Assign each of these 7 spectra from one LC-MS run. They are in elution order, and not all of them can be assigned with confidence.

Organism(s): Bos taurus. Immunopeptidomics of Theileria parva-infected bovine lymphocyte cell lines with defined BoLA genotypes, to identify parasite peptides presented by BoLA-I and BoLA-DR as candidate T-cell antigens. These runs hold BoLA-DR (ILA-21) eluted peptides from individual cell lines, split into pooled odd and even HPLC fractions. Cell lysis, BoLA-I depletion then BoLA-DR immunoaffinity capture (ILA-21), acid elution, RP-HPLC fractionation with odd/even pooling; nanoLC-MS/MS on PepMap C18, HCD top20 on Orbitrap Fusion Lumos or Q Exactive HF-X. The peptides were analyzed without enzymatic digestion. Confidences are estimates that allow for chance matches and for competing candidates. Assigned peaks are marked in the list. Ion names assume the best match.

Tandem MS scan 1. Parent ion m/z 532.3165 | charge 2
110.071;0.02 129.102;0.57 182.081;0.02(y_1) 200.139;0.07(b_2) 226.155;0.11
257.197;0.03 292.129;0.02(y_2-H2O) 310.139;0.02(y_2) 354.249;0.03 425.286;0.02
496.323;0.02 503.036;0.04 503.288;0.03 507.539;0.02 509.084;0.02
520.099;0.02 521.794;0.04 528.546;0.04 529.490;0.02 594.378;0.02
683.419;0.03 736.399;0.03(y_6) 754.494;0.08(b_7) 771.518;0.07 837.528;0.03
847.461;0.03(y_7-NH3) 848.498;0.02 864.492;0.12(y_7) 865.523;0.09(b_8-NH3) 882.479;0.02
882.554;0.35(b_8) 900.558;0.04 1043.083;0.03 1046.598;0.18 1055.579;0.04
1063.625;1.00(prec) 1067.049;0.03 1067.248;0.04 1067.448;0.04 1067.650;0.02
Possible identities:
1) AKKKANLQY | 0.80

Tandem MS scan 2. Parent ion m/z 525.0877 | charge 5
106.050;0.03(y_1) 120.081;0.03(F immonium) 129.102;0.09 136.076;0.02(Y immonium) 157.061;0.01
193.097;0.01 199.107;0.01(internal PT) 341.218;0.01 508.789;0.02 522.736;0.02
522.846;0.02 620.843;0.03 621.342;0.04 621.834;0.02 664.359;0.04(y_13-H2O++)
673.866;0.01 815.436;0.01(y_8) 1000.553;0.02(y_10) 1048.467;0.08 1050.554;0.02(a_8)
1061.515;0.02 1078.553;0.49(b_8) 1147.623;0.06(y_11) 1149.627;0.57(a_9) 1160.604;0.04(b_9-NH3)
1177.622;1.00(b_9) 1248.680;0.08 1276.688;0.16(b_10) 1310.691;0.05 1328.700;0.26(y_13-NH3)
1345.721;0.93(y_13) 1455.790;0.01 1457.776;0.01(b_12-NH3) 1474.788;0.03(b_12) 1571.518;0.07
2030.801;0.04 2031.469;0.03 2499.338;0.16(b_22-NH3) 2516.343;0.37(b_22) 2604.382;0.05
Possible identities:
1) QYNRRFVNVVPTFGKKKGPNANS | 0.90
Residues the ladder does not order: Q1-N8, P11-T12, G14-K15, K16-N22

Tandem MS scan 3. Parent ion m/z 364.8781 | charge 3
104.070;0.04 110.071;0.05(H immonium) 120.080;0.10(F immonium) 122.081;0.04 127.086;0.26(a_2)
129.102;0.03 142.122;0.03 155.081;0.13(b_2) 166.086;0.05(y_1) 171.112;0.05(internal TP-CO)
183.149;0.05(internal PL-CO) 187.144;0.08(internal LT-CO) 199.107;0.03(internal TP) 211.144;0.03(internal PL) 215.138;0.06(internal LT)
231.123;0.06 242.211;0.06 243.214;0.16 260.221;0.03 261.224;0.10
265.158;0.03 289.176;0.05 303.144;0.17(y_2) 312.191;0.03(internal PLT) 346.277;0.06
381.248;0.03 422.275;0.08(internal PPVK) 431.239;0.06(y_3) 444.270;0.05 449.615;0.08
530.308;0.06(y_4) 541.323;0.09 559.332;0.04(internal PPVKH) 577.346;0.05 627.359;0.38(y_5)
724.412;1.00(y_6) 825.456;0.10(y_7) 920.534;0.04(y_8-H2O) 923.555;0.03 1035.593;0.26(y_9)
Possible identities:
1) GPLTPPVKHF | 0.99
Taxon: Bos taurus
Residues the ladder does not order: none

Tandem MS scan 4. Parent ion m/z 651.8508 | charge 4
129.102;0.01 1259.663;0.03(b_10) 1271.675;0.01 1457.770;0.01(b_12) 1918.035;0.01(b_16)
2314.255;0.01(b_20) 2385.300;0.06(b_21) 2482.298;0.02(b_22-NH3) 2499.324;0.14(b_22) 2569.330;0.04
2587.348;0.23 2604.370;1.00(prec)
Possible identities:
1) (pyro)-QYNRRFVNVVPTFGKKKGPNANS | 0.90
Residues the ladder does not order: Q1-V10, P11-T12, F13-K16, K17-N20

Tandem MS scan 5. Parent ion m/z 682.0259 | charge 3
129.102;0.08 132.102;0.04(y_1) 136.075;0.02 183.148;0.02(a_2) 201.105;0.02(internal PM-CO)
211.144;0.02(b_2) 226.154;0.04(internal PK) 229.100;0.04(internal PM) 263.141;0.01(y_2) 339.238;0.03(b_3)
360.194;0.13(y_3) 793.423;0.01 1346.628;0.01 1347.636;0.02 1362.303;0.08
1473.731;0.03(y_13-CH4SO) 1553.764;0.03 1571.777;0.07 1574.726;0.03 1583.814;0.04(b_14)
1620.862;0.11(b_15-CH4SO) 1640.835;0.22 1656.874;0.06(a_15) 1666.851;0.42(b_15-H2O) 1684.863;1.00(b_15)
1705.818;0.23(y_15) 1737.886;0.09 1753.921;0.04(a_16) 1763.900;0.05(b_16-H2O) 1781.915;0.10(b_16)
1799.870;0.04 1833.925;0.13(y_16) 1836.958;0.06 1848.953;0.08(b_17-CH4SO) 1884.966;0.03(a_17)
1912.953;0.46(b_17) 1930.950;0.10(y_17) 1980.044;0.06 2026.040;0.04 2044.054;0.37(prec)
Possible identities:
1) LPKPAKPM(ox)SQMRMATPML | 0.35
2) LPKPAKPMSQM(ox)RMATPML | 0.35
3) LPKPAKPMSQMRM(ox)ATPML | 0.20
Too few site-determining ions to place the modification firmly.

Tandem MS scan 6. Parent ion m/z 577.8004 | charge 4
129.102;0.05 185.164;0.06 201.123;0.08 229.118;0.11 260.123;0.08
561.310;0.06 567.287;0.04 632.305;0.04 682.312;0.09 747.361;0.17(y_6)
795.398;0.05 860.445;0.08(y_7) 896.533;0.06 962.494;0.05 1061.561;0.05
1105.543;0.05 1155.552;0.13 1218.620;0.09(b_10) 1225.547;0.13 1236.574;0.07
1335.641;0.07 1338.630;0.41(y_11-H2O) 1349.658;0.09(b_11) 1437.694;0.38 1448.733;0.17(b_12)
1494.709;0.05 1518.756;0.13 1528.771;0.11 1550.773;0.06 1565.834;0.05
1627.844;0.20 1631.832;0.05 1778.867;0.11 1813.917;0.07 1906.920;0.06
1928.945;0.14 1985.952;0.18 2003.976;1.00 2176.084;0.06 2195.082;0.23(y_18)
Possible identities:
1) LPQSYLIHEHMVITDRIEN | 0.90
Taxon: Bos taurus
Residues the ladder does not order: P2-H10, T14-N19

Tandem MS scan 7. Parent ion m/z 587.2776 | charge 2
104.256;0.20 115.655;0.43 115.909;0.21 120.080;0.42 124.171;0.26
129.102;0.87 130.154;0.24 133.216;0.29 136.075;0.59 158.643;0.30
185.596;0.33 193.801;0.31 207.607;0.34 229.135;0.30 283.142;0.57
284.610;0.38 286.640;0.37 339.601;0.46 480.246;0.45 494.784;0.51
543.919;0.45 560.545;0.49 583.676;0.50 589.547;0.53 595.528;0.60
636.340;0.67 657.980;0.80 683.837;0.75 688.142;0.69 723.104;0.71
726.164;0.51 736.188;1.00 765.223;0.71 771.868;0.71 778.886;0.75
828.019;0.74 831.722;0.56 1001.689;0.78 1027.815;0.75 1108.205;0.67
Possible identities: none found